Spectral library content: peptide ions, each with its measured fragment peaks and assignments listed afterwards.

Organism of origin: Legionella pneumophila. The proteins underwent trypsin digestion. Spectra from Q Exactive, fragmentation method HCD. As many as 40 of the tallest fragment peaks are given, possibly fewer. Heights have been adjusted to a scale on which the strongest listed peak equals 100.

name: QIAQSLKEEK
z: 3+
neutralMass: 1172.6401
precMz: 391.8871
msms:
- [101.0713, 8, "a1"]
- [110.0716, 6]
- [129.0659, 19]
- [129.1023, 38, "y1-H2O"]
- [130.0863, 14, "y1-NH3"]
- [147.1128, 16, "y1"]
- [149.0233, 100]
- [167.0338, 22]
- [173.1284, 5]
- [183.0764, 10]
- [196.1444, 13]
- [197.1284, 64]
- [200.1029, 16, "internal AQ"]
- [213.4207, 6]
- [213.4277, 5]
- [214.1549, 10, "a2"]
- [224.1392, 7, "b2-H2O"]
- [225.1230, 5, "b2-NH3"]
- [240.1341, 6]
- [258.1446, 15, "y2-H2O"]
- [276.1552, 14, "y2"]
- [295.1761, 5, "b3-H2O"]
- [302.3641, 8]
- [312.2029, 5]
- [367.2078, 6, "y6^2+"]
- [385.8834, 18, "parent-H2O^3+"]
- [387.1870, 12, "y3-H2O"]
- [405.1975, 8, "y3"]
- [422.2314, 6, "y7-H2O^2+"]
- [422.7224, 14, "y7-NH3^2+"]
- [449.2373, 11]
- [458.2609, 5, "internal SLKE"]
- [466.7557, 19, "y8^2+"]
- [484.2623, 6]
- [492.2559, 6]
- [510.2669, 12, "b5-H2O"]
- [533.2925, 17, "y4"]
- [646.3757, 6, "y5"]
- [657.3563, 4]
- [733.4089, 30, "y6"]
Estimated confidence: high